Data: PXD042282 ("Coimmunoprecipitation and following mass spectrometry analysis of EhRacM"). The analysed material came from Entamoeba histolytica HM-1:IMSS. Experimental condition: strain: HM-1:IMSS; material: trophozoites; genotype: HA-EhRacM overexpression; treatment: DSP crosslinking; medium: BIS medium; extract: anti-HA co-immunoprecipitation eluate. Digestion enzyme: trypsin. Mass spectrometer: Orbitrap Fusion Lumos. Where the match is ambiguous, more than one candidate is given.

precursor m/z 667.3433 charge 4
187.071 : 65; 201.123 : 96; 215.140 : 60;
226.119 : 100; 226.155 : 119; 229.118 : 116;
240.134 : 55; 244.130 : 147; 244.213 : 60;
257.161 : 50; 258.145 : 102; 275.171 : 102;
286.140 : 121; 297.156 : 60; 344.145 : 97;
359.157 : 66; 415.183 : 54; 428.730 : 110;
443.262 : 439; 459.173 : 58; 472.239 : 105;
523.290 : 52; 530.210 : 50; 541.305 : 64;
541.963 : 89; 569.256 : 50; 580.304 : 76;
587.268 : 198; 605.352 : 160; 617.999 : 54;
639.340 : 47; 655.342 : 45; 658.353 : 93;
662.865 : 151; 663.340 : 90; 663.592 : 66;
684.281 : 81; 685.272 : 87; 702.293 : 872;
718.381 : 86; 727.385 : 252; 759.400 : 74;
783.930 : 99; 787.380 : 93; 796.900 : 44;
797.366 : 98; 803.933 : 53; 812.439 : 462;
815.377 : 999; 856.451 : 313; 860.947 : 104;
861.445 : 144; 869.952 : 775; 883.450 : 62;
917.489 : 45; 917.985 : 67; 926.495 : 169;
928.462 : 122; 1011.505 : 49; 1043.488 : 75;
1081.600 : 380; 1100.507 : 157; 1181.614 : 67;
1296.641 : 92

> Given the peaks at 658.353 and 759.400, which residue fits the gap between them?
The residue mass of threonine (T) is 101.048, which matches the gap of 101.047.

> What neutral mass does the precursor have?
Take the m/z, subtract 1.00728, multiply what remains by 4, and you get 2665.344 Da.

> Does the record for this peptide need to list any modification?
No modification to report.

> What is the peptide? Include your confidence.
{"KDDLDDLLDGLEDKPKPTSQPAQK": 0.99}

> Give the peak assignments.
275.171: y2, 443.262: y4, 658.353: y6, 759.400: y7, 856.451: y8, 428.730: y8++, 1081.600: y10, 541.305: y10++, 605.352: y11++, 662.865: y12++, 727.385: y13++, 783.930: y14++, 812.439: y15++, 541.963: y15+++, 869.952: y16++, 580.304: y16+++, 926.495: y17++, 617.999: y17+++, 244.130: b2, 359.157: b3, 472.239: b4, 587.268: b5, 702.293: b6, 815.377: b7, 928.462: b8, 1043.488: b9, 1100.507: b10, 257.161: y2-H2O, 258.145: y2-NH3, 718.381: y13-H2O++, 803.933: y15-NH3++, 860.947: y16-H2O++, 861.445: y16-NH3++, 917.489: y17-H2O++, 917.985: y17-NH3++, 226.119: b2-H2O, 569.256: b5-H2O, 684.281: b6-H2O, 685.272: b6-NH3, 797.366: b7-H2O, 787.380: a7, 201.123: internal-DL-CO, 226.155: internal-KP, 229.118: internal-DL, 286.140: internal-LDG, 297.156: internal-QPA, 344.145: internal-DDL, 415.183: internal-DGLE, 459.173: internal-DDLD

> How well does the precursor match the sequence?
The error is -0.2 ppm, given a calculated m/z of 667.3434.

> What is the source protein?
LIM zinc finger domain containing protein (EHI_022960, C4LUK9), residues 149 to 172.